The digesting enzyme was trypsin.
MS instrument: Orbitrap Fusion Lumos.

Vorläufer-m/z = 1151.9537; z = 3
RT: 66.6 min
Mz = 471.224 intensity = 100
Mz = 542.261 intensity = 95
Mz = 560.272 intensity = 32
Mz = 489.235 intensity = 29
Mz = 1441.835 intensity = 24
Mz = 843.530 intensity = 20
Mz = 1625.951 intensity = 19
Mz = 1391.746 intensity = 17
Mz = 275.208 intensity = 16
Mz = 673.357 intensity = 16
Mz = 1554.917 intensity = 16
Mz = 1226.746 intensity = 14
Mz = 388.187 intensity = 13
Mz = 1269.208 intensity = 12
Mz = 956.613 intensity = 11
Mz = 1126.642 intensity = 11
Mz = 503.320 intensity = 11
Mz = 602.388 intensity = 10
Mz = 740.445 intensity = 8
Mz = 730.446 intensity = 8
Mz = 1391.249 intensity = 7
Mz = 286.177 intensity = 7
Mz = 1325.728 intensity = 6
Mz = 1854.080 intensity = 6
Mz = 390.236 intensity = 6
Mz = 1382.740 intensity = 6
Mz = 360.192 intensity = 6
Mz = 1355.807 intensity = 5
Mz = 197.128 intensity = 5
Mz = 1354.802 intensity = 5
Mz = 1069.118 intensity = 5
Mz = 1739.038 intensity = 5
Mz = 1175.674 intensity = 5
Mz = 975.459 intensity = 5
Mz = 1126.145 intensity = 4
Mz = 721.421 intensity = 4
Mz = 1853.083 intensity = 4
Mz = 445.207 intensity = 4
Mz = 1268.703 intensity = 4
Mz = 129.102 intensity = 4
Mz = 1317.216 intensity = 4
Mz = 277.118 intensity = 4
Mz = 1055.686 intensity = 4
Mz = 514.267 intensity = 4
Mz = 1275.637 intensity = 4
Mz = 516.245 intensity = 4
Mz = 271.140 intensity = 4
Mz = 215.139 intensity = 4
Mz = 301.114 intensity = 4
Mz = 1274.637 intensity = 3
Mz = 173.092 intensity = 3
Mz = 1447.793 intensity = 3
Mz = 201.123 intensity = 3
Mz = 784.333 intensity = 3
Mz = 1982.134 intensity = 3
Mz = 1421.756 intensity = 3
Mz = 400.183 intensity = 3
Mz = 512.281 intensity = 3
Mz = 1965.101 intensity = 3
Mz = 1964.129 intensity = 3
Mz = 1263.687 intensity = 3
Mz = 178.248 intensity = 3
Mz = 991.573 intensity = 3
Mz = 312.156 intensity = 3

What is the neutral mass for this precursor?
3452.839 Da, calculated as (m/z − 1.00728) × 3.

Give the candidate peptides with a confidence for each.
[-17.0265]-QYITAIMNGEVNGVQNLALSQGNVILQVLDKK (99%)

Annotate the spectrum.
- 275.208: y2+
- 390.236: y3+
- 503.320: y4+
- 602.388: y5+
- 730.446: y6+
- 843.530: y7+
- 956.613: y8+
- 1055.686: y9+
- 1226.746: y11+
- 1354.802: y12+
- 1441.835: y13+
- 721.421: y13++
- 1554.917: y14+
- 1625.951: y15+
- 1739.038: y16+
- 1853.083: y17+
- 1069.118: y20++
- 1126.145: y21++
- 1175.674: y22++
- 1268.703: y24++
- 1325.728: y25++
- 1391.249: y26++
- 1447.793: y27++
- 388.187: b3+
- 489.235: b4+
- 560.272: b5+
- 673.357: b6+
- 975.459: b9+
- 129.102: y1-H2O+
- 1964.129: y18-NH3+
- 1317.216: y25-NH3++
- 1382.740: y26-NH3++
- 471.224: b4-H2O+
- 542.261: b5-H2O+
- 360.192: a3+
- 173.092: TA internal
- 197.128: IT-H2O internal
- 201.123: LS internal
- 215.139: IT internal
- 271.140: VNG internal
- 286.177: ITA internal
- 301.114: NGE internal
- 400.183: NGEV internal
- 1126.642: y21++ M+1
- 1355.807: y12+ M+1
- 1391.746: y26++ M+1
- 1854.080: y17+ M+1

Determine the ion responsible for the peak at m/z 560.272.
Assignment for m/z 560.272: b5+, i.e. the first 5 residues (QYITA), charge 1+.